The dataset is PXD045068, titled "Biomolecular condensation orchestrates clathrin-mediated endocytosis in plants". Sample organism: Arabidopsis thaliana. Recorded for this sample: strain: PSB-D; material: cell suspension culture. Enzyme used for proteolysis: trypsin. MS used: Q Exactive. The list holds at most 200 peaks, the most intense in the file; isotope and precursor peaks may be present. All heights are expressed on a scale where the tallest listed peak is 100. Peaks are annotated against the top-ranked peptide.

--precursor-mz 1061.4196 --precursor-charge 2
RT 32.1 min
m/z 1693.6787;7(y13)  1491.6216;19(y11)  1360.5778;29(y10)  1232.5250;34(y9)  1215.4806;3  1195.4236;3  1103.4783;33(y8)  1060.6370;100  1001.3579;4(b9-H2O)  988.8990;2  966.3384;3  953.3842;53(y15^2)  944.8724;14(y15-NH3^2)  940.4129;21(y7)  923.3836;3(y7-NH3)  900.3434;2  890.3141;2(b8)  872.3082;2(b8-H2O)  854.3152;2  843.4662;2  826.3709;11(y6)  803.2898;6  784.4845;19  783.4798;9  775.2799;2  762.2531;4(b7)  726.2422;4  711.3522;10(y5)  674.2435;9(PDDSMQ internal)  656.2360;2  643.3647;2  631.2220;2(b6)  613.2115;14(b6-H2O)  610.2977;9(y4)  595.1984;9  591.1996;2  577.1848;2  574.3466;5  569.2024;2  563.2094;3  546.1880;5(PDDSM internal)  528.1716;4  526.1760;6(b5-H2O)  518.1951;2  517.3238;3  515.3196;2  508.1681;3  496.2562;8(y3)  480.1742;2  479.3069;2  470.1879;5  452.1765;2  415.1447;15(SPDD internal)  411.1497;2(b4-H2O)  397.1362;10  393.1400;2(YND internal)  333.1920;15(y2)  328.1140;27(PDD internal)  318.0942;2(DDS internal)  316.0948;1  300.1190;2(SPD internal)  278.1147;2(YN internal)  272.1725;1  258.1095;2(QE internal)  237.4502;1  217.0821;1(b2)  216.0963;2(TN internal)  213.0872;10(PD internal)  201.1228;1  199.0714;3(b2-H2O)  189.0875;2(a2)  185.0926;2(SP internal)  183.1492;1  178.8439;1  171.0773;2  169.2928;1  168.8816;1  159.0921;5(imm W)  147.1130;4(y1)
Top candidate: ESPDDSMQEYNDTNYWK
Est. probability: 99%
PTMs: none
Formula: C90H124N22O36S
Monoisotopic mass: 2120.8269 Da
Precursor error: -1.1 ppm
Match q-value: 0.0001
Residues whose order the peaks leave open: E1-S2, P3-D4, D5-S6